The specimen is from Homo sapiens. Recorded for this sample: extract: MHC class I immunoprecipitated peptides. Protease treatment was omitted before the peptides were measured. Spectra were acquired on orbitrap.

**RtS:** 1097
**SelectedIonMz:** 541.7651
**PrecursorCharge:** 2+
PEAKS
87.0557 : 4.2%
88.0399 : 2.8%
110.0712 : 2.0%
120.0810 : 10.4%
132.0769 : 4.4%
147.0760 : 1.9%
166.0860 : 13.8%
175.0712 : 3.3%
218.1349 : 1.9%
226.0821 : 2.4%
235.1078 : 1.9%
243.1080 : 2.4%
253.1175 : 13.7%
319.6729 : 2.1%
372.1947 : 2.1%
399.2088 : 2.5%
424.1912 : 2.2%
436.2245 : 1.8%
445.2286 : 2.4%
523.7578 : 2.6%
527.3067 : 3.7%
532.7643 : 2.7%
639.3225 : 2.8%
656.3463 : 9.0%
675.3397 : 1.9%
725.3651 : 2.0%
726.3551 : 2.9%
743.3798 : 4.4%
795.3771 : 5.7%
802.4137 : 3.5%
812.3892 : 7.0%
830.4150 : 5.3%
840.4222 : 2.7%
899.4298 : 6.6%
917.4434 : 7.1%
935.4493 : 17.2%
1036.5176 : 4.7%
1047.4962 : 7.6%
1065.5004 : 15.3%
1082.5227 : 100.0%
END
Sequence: NQRKESSSF - firm
Modifications: none; Chemical formula: C44H71N15O17; Share of listed intensity explained: 73%; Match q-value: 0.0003; Source protein: Islet cell autoantigen 1 (ICA1, Q05084); Organism: Homo sapiens; Precursor neutral mass: 1081.516 Da; Residues whose order the peaks leave open: N1-Q2
Fragment ions:
* 87.0557 = a1
* 120.0810 = F immonium
* 166.0860 = y1
* 226.0821 = b2-NH3
* 235.1078 = y2-H2O
* 243.1080 = b2
* 253.1175 = y2
* 319.6729 = b5-H2O^2+
* 372.1947 = b6^2+
* 399.2088 = b3
* 527.3067 = b4
* 532.7643 = p-H2O^2+
* 639.3225 = b5-NH3
* 656.3463 = b5
* 725.3651 = b6-H2O
* 726.3551 = b6-NH3
* 743.3798 = b6
* 802.4137 = a7
* 812.3892 = b7-H2O
* 830.4150 = b7
* 840.4222 = y7
* 899.4298 = b8-H2O
* 917.4434 = b8
* 1082.5227 = p